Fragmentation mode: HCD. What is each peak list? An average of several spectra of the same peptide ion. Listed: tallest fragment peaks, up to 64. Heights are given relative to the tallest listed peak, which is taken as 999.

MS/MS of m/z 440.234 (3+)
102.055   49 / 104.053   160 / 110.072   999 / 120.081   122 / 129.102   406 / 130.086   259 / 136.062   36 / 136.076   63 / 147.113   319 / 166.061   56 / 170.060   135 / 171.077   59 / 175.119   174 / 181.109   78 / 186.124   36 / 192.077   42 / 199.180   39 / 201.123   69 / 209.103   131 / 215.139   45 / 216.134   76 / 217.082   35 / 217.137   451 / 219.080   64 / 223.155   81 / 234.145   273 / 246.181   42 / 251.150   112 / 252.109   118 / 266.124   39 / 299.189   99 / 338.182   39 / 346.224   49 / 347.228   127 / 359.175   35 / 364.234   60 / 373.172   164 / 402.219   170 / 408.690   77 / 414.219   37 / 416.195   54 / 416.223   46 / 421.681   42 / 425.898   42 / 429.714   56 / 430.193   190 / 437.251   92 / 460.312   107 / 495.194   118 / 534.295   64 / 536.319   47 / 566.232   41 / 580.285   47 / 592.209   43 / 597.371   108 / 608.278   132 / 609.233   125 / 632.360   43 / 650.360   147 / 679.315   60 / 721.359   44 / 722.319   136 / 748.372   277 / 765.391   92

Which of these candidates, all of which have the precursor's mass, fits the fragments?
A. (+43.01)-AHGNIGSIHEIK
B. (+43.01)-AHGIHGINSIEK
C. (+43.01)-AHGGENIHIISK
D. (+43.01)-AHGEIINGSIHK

Choose C, (+43.01)-AHGGENIHIISK. Totals of matched b and y ions: 3 for A, 3 for B, 12 for C and 3 for D.

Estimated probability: 0.99
Annotation: {"110.072": "imm. H", "129.102": "y1-H2O+", "147.113": "y1+", "234.145": "y2+", "130.086": "y1-NH3+", "430.193": "b8++", "402.219": "y11+++", "722.319": "b7+", "347.228": "y3+", "609.233": "b6+", "495.194": "b5+", "252.109": "b2+", "251.150": "int(IH)", "597.371": "y5+", "460.312": "y4+", "299.189": "y5++", "223.155": "int(IH-CO)", "216.134": "y2-H2O+", "201.123": "int(IS)", "534.295": "y10++", "364.234": "int(IHI)", "102.055": "imm. E", "592.209": "b6-NH3+", "421.681": "b8-NH3++"}